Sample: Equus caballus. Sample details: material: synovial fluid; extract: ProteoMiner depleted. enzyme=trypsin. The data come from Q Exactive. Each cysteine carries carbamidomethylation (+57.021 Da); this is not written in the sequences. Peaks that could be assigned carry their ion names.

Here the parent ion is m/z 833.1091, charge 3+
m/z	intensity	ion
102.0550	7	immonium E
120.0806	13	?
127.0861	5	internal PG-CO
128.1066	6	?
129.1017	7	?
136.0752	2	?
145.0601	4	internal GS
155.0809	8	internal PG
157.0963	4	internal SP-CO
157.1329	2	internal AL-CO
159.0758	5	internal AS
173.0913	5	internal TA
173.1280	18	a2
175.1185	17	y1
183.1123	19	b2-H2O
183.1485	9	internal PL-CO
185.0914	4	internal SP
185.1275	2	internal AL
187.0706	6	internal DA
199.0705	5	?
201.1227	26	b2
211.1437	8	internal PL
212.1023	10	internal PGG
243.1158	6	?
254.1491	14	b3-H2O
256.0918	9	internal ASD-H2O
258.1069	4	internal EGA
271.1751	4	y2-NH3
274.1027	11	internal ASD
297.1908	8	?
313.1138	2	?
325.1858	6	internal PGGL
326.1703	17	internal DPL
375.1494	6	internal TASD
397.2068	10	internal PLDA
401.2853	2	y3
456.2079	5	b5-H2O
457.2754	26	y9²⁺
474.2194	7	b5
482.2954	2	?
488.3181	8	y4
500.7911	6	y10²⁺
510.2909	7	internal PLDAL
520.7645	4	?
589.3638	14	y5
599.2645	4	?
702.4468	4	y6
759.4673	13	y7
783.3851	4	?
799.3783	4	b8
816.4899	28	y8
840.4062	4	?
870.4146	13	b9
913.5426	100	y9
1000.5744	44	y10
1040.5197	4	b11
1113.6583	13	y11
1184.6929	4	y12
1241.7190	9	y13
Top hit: VTASDPLDALGSEGALSPGGLTSLLR, probability 99%
Elemental formula: C107H181N29O39
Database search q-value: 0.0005
Protein: C4a anaphylatoxin (LOC100059239, A0A9L0R7H5)
Position in protein: 980-1005
Precursor neutral mass: 2496.305 Da